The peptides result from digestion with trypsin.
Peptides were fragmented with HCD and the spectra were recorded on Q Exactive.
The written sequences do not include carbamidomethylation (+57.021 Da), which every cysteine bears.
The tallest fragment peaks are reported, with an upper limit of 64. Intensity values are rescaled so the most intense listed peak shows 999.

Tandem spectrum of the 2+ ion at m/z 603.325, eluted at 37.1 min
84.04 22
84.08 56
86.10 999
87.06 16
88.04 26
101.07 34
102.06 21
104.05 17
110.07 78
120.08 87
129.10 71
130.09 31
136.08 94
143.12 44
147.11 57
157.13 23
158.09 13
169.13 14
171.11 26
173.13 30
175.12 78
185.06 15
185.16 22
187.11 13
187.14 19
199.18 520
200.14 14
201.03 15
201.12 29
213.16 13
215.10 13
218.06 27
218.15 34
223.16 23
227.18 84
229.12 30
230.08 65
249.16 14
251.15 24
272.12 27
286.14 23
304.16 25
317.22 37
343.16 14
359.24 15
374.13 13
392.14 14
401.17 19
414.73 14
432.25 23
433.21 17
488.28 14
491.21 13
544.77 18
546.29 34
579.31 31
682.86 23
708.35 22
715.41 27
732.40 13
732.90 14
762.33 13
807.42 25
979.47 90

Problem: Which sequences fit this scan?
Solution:
1) LIGDVEFDVAK (99%)

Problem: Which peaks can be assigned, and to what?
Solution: immonium L/I at 86.10 | a2 at 199.18 | y9 at 979.47 | immonium F at 120.08 | b2 at 227.18 | y1-18 at 129.10 | y1 at 147.11 | immonium K-17 at 84.08 | IG-28 internal at 143.12 | y3 at 317.22 | y2 at 218.15 | y5 at 579.31 | y1-17 at 130.09 | VE internal at 229.12 | y2-17 at 201.12 | GDV internal at 272.12 | IG internal at 171.11 | immonium D at 88.04 | y7 at 807.42 | IGD internal at 286.14 | y4 at 432.25 | immonium E-18 at 84.04 | y6 at 708.35 | immonium E at 102.06 | GDVE internal at 401.17 | FDVA internal at 433.21 | EFD internal at 392.14 | y2-18 at 200.14 | DV-28 internal at 187.11 | DVEF internal at 491.21 | DV internal at 215.10 | EFD-18 internal at 374.13

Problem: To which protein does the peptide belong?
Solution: Bifunctional protein FolD (folD, B6EIM4), residues 240 to 250.

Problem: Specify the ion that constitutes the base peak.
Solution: The ion immonium L/I gives the peak at m/z 86.10; it corresponds to the immonium ion of leucine or isoleucine.

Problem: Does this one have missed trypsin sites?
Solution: No missed sites.